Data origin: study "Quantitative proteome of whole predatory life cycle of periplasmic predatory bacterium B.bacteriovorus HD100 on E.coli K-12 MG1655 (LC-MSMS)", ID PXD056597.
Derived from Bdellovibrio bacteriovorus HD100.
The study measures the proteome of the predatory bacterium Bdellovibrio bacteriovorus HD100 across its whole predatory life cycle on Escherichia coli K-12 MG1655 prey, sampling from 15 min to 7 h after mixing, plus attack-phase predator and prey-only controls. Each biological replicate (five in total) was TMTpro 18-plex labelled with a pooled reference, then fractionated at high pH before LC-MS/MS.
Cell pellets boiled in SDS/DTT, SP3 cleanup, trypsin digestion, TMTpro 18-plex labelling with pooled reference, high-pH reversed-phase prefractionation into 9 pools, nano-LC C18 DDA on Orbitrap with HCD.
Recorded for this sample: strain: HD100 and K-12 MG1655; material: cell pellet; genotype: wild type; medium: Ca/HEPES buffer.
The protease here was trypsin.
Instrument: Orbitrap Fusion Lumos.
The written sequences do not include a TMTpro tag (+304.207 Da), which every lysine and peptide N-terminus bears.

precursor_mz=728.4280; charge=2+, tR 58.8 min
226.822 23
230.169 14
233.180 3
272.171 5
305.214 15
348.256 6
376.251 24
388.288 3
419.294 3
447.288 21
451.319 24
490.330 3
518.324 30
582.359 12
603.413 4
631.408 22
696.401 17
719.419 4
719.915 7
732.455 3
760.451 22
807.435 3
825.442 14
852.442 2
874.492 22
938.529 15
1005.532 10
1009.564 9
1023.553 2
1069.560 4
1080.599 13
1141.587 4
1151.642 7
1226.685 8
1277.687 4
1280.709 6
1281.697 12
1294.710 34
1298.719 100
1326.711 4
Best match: AAALENMK - very high, 99%
Molecular formula: C51[13C]14H112N12[15N]4O18S | Monoisotopic mass: 1454.8412 Da | Precursor error: +0.1 ppm | Share of listed intensity explained: 56% | Taxon: Bdellovibrio bacteriovorus | Order not shown by the fragments: none
Ion assignments: 451.319 [y1], 582.359 [y2], 696.401 [y3], 825.442 [y4], 938.529 [y5], 1009.564 [y6], 1080.599 [y7], 376.251 [b1], 447.288 [b2], 518.324 [b3], 631.408 [b4], 760.451 [b5], 874.492 [b6], 1005.532 [b7], 807.435 [y4-18], 348.256 [a1], 419.294 [a2], 490.330 [a3], 603.413 [a4], 732.455 [a5], 719.419 [parent-18^2], 719.915 [parent-17^2], 305.214 [tag ion]